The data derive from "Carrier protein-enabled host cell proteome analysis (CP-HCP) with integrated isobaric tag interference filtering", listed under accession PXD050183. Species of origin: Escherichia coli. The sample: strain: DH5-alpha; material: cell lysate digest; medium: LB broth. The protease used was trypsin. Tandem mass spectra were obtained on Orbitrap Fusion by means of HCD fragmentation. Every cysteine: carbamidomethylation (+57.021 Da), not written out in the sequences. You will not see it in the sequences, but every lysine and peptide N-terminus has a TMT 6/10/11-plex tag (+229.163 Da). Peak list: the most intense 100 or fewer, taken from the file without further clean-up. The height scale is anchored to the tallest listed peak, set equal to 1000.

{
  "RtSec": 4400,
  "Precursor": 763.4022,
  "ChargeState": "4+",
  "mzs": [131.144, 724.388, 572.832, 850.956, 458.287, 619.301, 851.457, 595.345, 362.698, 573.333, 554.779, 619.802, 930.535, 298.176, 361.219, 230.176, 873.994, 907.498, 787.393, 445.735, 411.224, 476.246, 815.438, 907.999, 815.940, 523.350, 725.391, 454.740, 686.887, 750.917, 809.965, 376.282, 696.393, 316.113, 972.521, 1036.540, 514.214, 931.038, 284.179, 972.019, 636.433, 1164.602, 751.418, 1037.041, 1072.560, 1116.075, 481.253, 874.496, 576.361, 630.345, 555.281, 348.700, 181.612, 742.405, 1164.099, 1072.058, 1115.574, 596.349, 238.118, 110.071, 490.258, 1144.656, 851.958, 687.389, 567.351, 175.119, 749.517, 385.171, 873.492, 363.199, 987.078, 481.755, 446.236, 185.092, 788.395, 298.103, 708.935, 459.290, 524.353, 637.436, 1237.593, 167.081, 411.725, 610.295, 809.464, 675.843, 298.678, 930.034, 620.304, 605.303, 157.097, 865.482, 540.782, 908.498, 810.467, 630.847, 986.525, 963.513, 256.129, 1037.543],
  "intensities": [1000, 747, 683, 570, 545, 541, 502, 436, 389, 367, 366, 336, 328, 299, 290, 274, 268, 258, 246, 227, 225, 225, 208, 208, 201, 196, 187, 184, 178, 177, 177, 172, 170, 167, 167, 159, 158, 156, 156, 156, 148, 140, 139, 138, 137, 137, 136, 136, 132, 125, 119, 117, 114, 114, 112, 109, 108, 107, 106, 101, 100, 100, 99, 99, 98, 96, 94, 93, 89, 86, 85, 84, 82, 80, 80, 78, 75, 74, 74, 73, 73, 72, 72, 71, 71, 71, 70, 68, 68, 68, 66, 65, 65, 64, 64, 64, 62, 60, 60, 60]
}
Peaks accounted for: 175.119 (y1); 361.219 (y3); 476.246 (y4); 787.393 (y7); 1144.656 (y8); 572.832 (y8^2); 630.345 (y9^2); 686.887 (y10^2); 750.917 (y11^2); 815.438 (y12^2); 850.956 (y13^2); 907.498 (y14^2); 972.019 (y15^2); 1036.540 (y16^2); 1072.058 (y17^2); 1115.574 (y18^2); 1164.099 (y19^2); 458.287 (b2); 595.345 (b3); 298.176 (b3^2); 724.388 (b4); 362.698 (b4^2); 411.224 (b5^2); 454.740 (b6^2); 490.258 (b7^2); 554.779 (b8^2); 1237.593 (b9); 619.301 (b9^2); 675.843 (b10^2); 742.405 (y11-NH3^2); 963.513 (y15-NH3^2); 445.735 (b6-H2O^2); 481.253 (b7-H2O^2); 610.295 (b9-H2O^2); 567.351 (a3); 696.393 (a4); 157.097 (internal PS-CO); 167.081 (internal PS-H2O); 185.092 (internal PS); 238.118 (internal PSA-H2O); 256.129 (internal PSA); 385.171 (internal EPSA); 514.214 (internal PSAEE); 110.071 (imm. H); 131.144 (reporter); 298.678 (b3^2 M+1); 363.199 (b4^2 M+1); 411.725 (b5^2 M+1); 446.236 (b6-H2O^2 M+1); 459.290 (b2 M+1); 481.755 (b7-H2O^2 M+1); 555.281 (b8^2 M+1); 573.333 (y8^2 M+1); 596.349 (b3 M+1); 619.802 (b9^2 M+1); 620.304 (b9^2 M+2); 630.847 (y9^2 M+1); 687.389 (y10^2 M+1); 725.391 (b4 M+1); 751.418 (y11^2 M+1); 788.395 (y7 M+1); 815.940 (y12^2 M+1); 851.457 (y13^2 M+1); 851.958 (y13^2 M+2); 907.999 (y14^2 M+1); 908.498 (y14^2 M+2); 972.521 (y15^2 M+1); 1037.041 (y16^2 M+1); 1037.543 (y16^2 M+2); 1072.560 (y17^2 M+1); 1116.075 (y18^2 M+1); 1164.602 (y19^2 M+1)
Putative peptide: LDHEPSAEEIAEQLDKPVDDVSR
Match probability: 99%
Elemental formula: C125[13C]8H214N32[15N]2O47
Calculated mass: 3049.5610 Da
Protein's organism: Escherichia coli
Order taken from the database: L1-D2, P17-D19, V21-S22